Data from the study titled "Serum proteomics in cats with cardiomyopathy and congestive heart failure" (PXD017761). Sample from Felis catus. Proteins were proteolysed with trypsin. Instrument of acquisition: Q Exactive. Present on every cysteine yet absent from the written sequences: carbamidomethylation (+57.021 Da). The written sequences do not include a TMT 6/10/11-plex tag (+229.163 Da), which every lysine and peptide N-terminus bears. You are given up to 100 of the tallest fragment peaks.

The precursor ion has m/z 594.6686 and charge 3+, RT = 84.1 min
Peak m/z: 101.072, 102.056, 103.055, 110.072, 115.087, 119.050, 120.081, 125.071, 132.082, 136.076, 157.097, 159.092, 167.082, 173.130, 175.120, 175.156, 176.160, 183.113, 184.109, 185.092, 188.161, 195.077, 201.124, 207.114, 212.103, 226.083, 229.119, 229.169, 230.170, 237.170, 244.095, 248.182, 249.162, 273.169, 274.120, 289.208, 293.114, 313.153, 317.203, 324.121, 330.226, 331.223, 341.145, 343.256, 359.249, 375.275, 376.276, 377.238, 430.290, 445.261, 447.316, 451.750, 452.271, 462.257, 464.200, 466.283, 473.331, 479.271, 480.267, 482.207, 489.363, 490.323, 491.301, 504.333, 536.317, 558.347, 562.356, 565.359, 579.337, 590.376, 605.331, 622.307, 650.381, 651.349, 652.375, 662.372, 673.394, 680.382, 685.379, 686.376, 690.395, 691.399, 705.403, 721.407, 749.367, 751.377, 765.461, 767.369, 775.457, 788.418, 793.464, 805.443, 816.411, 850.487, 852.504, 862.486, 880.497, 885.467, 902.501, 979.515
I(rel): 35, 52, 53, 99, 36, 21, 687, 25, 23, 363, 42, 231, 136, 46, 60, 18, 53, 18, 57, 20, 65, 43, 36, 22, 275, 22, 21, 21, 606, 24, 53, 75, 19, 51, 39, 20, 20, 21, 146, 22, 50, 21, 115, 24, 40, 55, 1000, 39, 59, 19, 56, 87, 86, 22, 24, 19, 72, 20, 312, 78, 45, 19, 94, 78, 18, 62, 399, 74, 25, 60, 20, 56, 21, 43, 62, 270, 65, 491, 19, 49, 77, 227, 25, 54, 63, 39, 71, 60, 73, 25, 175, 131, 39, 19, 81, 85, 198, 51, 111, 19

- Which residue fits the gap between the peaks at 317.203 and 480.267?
  Difference 163.064, in line with tyrosine (Y) (residue mass 163.063).

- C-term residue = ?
  K, lysine.

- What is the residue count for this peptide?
  A total of 11 residues.

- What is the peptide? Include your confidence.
  SYLSLSPNEWK
Conf.: confident, 99%

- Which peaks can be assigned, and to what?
  376.276: y1
562.356: y2
691.399: y3
805.443: y4
902.501: y5
451.750: y5^2
317.203: b1
480.267: b2
680.382: b4
793.464: b5
880.497: b6
359.249: y1-NH3
273.169: y2-NH3^2
673.394: y3-H2O
788.418: y4-NH3
885.467: y5-NH3
462.257: b2-H2O
662.372: b4-H2O
775.457: b5-H2O
862.486: b6-H2O
289.208: a1
452.271: a2
565.359: a3
852.504: a6
157.097: int. SP-CO
167.082: int. SP-H2O
173.130: int. LS-CO
183.113: int. LS-H2O
184.109: int. PN-CO
185.092: int. SP
201.124: int. LS
212.103: int. PN
226.083: int. NE-H2O
244.095: int. NE
341.145: int. PNE
102.056: immonium E
136.076: immonium Y
159.092: immonium W
230.170: tag ion

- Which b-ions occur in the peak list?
  b1, b2, b4, b5 and b6.

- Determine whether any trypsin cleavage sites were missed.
  Count: 0.

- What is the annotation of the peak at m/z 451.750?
  m/z 451.750 is due to y5^2, that is, the last 5 residues (PNEWK), charge 2+.

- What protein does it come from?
  Ig-like domain-containing protein (A0ABI7XRD6), residues 70 to 80 (shared; other genes: 17).